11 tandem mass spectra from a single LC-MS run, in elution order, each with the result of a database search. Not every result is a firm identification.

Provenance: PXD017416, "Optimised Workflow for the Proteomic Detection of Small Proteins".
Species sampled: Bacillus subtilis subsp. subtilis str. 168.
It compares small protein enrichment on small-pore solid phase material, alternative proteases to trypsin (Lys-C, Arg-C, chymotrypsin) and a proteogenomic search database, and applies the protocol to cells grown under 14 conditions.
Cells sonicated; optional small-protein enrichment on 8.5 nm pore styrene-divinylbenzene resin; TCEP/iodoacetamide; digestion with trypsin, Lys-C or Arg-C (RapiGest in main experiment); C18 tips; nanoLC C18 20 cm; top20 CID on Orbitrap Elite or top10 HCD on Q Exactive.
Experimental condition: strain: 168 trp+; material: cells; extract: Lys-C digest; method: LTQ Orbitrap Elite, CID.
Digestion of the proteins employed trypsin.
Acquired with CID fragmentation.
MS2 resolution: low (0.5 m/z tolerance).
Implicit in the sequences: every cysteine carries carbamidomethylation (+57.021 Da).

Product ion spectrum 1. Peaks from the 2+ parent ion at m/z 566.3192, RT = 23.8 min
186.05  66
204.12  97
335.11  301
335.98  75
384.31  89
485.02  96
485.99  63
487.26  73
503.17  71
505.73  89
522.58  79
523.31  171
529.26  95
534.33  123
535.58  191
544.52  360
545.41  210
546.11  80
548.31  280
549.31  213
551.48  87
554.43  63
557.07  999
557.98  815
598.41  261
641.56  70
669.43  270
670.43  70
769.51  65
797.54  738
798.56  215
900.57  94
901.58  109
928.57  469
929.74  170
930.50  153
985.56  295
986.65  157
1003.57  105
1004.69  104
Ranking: {"RGAVTIAQMGK": "99%"}
Elemental formula: C47H86N16O14S
Annotated peaks: 204.12: y2 | 335.11: y3 | 384.31: b4 | 534.33: y5 | 557.07: prec-H2O++ | 598.41: b6 | 641.56: a7 | 669.43: b7 | 670.43: b7 M+1 | 769.51: a8 | 797.54: b8 | 798.56: b8 M+1 | 900.57: y9-H2O or a9 | 901.58: y9-NH3 | 928.57: b9 | 929.74: b9 M+1 | 985.56: b10 | 986.65: b10 M+1

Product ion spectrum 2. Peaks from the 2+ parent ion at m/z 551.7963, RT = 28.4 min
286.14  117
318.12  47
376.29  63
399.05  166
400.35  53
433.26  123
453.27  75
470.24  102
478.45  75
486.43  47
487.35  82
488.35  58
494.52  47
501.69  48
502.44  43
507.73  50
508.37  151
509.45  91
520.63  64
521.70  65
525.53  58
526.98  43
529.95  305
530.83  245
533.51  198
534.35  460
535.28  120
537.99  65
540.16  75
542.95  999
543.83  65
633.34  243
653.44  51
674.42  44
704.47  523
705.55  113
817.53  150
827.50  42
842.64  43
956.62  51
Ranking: {"NGNIASLGTQK": "99%"}
Elemental formula: C45H79N15O17
Annotated peaks: 286.14: b3 | 376.29: y3 | 399.05: b4 | 433.26: y4 | 453.27: b5-NH3 | 470.24: b5 | 542.95: prec-H2O++ | 633.34: y6 | 653.44: b7-NH3 | 704.47: y7 | 705.55: y7 M+1 | 817.53: y8 | 956.62: b10

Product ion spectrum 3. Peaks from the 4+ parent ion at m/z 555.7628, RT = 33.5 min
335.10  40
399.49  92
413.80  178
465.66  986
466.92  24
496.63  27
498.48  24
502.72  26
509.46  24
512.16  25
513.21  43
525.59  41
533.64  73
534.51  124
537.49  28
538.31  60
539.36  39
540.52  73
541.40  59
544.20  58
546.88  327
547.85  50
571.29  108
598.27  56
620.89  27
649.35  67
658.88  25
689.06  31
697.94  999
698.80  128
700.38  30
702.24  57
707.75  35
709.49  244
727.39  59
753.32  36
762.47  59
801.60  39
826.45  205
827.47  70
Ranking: {"VGDRVAVEPGVTCGRCEACK": "90%"}
Elemental formula: C88H150N30O31S3
Annotated peaks: 413.80: b8++ | 465.66: y12+++ | 571.29: y9++ | 598.27: b6 | 620.89: y10++ | 697.94: y12++ | 762.47: y13++ | 826.45: b8 | 827.47: b8 M+1

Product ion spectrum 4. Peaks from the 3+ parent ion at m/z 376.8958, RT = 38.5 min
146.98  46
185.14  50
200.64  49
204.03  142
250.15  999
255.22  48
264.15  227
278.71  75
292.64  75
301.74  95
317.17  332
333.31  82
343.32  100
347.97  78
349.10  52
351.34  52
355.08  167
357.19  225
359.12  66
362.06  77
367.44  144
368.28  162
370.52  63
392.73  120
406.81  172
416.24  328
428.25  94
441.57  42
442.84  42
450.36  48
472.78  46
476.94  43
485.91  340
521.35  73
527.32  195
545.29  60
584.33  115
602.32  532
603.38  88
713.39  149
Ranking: {"SARIVGEVIGK": "99%"}
Elemental formula: C49H89N15O15
Annotated peaks: 146.98: y1 | 204.03: y2 | 255.22: b5-H2O++ | 264.15: b5++ or y5-H2O++ | 301.74: y6++ | 317.17: y3 | 351.34: y7++ | 357.19: b7++ | 406.81: b8++ | 416.24: y4 | 428.25: b4 | 485.91: y9++ | 521.35: y10++ | 527.32: b5 | 545.29: y5 | 584.33: b6 | 602.32: y6 | 603.38: y6 M+1 | 713.39: b7

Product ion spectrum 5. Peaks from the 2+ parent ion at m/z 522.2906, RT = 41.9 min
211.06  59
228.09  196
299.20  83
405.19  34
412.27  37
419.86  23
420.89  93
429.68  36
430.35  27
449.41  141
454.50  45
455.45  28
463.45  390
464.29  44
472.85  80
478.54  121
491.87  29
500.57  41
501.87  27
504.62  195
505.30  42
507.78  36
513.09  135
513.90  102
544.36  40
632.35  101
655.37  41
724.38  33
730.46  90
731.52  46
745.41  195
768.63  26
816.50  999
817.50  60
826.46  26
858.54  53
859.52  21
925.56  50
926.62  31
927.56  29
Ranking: {"VQALNIEEK": "99%"}
Elemental formula: C45H78N12O16
Annotated peaks: 211.06: b2-NH3 | 228.09: b2 | 299.20: b3 | 405.19: y3 | 412.27: b4 | 472.85: y8++ | 513.09: prec-H2O++ | 632.35: y5 | 745.41: y6 | 816.50: y7 | 817.50: y7 M+1

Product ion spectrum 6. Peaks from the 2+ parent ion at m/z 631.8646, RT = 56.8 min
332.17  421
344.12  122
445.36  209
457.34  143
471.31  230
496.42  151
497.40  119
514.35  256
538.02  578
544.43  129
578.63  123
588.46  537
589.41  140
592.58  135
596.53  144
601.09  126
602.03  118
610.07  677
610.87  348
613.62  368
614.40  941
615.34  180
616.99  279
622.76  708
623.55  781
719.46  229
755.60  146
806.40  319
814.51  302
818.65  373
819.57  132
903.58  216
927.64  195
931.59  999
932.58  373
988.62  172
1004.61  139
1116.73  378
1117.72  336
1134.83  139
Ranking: {"STFLNRVIGQK": "99%"}
Elemental formula: C56H95N17O16
Annotated peaks: 332.17: y3 | 445.36: y4 | 538.02: y9++ | 544.43: y5 | 588.46: y10++ | 622.76: prec-H2O++ | 719.46: b6 | 814.51: y7 | 818.65: b7 | 819.57: b7 M+1 | 903.58: a8 | 927.64: y8 | 931.59: b8 | 932.58: b8 M+1 | 988.62: b9 | 1116.73: b10 | 1117.72: b10 M+1

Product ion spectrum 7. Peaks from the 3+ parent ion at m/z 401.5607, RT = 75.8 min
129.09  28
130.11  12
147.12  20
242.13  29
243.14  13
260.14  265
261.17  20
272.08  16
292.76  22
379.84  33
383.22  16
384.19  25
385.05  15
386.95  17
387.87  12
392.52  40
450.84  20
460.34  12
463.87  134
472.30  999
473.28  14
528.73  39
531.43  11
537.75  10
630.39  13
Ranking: {"KMDPRALMLK": "50%", "RNIFSTHSLK": "20%"}
Annotated peaks (top candidate): 129.09: y1-H2O | 147.12: y1 | 260.14: y2 or b2

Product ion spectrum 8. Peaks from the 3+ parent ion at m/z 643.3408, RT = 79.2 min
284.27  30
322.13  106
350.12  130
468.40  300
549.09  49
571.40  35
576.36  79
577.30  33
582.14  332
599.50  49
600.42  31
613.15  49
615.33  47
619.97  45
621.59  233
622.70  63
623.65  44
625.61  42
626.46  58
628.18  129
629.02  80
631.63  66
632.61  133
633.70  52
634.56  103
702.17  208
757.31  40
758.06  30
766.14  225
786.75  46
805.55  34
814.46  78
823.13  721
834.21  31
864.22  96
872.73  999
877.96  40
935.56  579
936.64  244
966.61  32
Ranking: {"AIVNQDDETVVRLAEAGK": "60%"}
Annotated peaks: 284.27: b3 | 468.40: y13+++ | 571.40: y6-NH3 | 582.14: y16+++ | 702.17: y13++ | 766.14: y14++ | 823.13: y15++ | 872.73: y16++

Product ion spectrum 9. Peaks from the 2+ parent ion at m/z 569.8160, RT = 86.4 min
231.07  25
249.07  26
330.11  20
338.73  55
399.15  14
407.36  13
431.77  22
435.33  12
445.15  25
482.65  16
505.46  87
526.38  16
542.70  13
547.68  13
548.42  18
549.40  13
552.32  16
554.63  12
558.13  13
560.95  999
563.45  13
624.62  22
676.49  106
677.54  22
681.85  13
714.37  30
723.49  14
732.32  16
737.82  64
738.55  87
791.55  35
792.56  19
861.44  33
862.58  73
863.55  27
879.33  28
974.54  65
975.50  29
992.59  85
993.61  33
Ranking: {"EFADLRFIK": "99%"}
Elemental formula: C54H83N13O14
Annotated peaks: 249.07: a2 | 338.73: y5++ | 407.36: y3 | 445.15: b4-H2O | 505.46: y8++ | 560.95: prec-H2O++ | 676.49: y5 | 677.54: y5 M+1 | 714.37: b6-H2O | 791.55: y6 | 792.56: y6 M+1 | 861.44: b7-H2O | 862.58: y7 | 863.55: y7 M+1 | 974.54: b8-H2O | 992.59: b8 | 993.61: b8 M+1

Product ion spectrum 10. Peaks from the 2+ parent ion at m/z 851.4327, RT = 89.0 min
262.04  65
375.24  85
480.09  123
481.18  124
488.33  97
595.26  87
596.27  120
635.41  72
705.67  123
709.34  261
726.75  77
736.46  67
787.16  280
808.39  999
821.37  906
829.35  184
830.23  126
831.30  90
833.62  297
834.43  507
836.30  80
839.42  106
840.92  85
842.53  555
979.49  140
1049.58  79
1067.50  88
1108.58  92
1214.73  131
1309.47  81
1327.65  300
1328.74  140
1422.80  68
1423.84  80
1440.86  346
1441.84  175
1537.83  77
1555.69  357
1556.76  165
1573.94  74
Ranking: {"EYMGIERSTFLIDK": "99%"}
Elemental formula: C76H120N18O24S
Annotated peaks: 262.04: y2 | 375.24: y3 | 481.18: b4 | 488.33: y4 | 635.41: y5 | 705.67: y12++ | 736.46: y6 | 787.16: y13++ | 842.53: prec-H2O++ | 979.49: y8 | 1049.58: b9-H2O | 1067.50: b9 | 1108.58: y9 | 1214.73: b10 | 1327.65: b11 | 1328.74: b11 M+1 | 1422.80: b12-H2O | 1423.84: b12-NH3 | 1440.86: b12 | 1441.84: b12 M+1 | 1537.83: b13-H2O | 1555.69: b13 | 1556.76: b13 M+1

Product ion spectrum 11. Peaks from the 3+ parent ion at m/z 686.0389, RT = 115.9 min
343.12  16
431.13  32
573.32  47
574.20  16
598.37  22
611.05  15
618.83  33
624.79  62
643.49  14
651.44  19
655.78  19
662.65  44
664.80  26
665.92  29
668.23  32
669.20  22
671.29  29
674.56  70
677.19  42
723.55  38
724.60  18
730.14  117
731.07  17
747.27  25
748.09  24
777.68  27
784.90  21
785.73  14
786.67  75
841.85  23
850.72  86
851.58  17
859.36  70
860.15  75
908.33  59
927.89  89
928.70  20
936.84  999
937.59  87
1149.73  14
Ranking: {"AIGDQLTCIFVDHGLLRK": "90%"}
Elemental formula: C91H150N26O26S
Annotated peaks: 598.37: b6 | 624.79: y16+++ | 723.55: y6 | 724.60: y6 M+1 | 730.14: y12++ | 786.67: y13++ | 850.72: y14++ | 859.36: b8 | 908.33: y15++ | 927.89: y16-H2O++ or y16-NH3++ | 936.84: y16++